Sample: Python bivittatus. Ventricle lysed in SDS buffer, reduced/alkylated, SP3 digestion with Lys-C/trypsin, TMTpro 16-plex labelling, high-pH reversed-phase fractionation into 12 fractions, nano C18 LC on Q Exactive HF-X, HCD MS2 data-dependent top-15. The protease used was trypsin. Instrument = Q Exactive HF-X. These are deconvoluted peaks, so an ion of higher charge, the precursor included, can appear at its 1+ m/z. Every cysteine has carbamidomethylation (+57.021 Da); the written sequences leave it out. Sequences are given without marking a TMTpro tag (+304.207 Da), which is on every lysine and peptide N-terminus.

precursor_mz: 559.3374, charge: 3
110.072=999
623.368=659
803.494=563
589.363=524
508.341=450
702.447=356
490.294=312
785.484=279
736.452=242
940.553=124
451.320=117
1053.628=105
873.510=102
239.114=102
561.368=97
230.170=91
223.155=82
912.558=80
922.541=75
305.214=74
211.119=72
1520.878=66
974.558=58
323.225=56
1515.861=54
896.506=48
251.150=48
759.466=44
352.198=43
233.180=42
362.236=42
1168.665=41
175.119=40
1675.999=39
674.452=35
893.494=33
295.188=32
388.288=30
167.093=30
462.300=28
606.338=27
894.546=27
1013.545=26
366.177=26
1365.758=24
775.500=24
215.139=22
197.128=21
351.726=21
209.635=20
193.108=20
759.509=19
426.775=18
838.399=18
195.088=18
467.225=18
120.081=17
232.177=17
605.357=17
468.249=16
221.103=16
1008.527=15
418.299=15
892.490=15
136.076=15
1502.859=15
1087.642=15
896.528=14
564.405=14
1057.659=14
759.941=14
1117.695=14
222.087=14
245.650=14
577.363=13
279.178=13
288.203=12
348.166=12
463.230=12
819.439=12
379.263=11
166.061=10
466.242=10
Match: GQVITHIN[Deamidated]GK 99%
PTMs: deamidation on N8
Molecular formula: C62[13C]14H128N16[15N]4O21
Species: Python bivittatus
Observed mass: 1674.990 Da
Ion assignments:
imm(H): 110.072
internal-IT-H2O: 197.128
internal-TH-CO: 211.119
internal-IT: 215.139
internal-TH-H2O: 221.103
internal-HI-CO: 223.155
internal-TH: 239.114
internal-HI: 251.150
tag ion: 305.214
internal-ITH: 352.198
b(1): 362.236
internal-HIN[Deamidated]: 366.177
y(1): 451.320
a(2): 462.300
internal-THIN[Deamidated]: 467.225
b(2): 490.294
y(2): 508.341
a(3): 561.368
b(3): 589.363
y(3)-H2O: 605.357
y(3)-NH3: 606.338
y(3): 623.368
a(4): 674.452
b(4): 702.447
y(4): 736.452
a(5): 775.500
b(5)-H2O: 785.484
b(5): 803.494
y(5): 873.510
a(6): 912.558
b(6)-H2O: 922.541
b(6): 940.553
y(6): 974.558
b(7): 1053.628
y(7): 1087.642
b(8): 1168.665
precursor: 1675.999